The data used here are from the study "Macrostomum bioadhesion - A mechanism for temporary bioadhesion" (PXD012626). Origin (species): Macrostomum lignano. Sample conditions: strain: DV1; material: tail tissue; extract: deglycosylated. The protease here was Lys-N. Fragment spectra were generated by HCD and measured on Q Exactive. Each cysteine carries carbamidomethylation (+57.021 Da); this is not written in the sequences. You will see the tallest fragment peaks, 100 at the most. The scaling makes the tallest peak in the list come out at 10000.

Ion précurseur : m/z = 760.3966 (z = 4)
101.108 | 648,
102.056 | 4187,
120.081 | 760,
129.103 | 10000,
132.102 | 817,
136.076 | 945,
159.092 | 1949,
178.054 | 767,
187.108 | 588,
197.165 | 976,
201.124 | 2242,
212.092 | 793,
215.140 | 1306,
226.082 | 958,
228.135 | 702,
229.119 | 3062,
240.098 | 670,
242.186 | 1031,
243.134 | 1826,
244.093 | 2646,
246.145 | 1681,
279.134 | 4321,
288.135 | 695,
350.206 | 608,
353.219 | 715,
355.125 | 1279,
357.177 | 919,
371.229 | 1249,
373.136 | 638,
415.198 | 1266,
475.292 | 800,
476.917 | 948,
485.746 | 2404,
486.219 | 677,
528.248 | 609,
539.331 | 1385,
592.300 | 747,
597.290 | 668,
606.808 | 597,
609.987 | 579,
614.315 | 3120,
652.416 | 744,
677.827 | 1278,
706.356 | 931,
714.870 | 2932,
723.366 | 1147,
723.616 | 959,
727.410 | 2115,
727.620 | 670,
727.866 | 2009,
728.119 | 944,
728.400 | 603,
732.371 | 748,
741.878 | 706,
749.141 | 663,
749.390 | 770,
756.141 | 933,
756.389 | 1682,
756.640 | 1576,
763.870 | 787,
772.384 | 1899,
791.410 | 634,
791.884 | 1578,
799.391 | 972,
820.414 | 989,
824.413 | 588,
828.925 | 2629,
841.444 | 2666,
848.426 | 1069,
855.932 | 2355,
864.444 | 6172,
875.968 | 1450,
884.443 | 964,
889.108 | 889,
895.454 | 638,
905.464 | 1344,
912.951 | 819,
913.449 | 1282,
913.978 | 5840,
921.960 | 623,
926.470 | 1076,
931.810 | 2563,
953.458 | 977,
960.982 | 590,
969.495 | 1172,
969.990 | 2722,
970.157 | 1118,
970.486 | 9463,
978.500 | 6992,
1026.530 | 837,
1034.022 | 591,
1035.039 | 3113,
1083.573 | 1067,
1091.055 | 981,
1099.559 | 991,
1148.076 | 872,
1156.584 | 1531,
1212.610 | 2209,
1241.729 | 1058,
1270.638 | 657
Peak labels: y1 at 132.102, y2 at 246.145, y13^2 at 714.870, y13^3 at 476.917, y14^2 at 772.384, y15^2 at 828.925, y16^2 at 864.444, y17^2 at 913.978, y18^2 at 978.500, y19^2 at 1035.039, y20^2 at 1099.559, y21^2 at 1156.584, y23^2 at 1270.638, b2 at 242.186, b3 at 371.229, b5 at 614.315, b7 at 841.444, b8 at 970.486, b8^2 at 485.746, b9 at 1083.573, b10 at 1212.610, b10^2 at 606.808, b24^3 at 889.108, b25^3 at 931.810, y2-18 at 228.135, y2-17 at 229.119, y13-17^2 at 706.356, y14-17^2 at 763.870, y15-17^2 at 820.414, y16-17^2 at 855.932, y17-17^2 at 905.464, y18-18^2 at 969.495, y18-17^2 at 969.990, y19-17^2 at 1026.530, y20-17^2 at 1091.055, y21-17^2 at 1148.076, b3-18 at 353.219, b5-17 at 597.290, b7-17 at 824.413, b8-17 at 953.458, a1 at 101.108, p-17^4 at 756.141, internal-LE-28 at 215.140, internal-LE at 243.134, internal-QD at 244.093, internal-EQD-18 at 355.125, internal-QDI at 357.177, internal-EQD at 373.136, internal-LEQD at 486.219, imm E at 102.056, p-17^4 M+1 at 756.389, p-17^4 M+2 at 756.640
Sequence: KLEQDINELEVALDNANRARAEGDKNL - 0.99
Chemical formula: C126H212N40O47
Monoisotopic mass: 3037.5429 Da
Precursor error: +4.7 ppm
Bonds covered: 16 of 26
Neutral mass: 3037.557 Da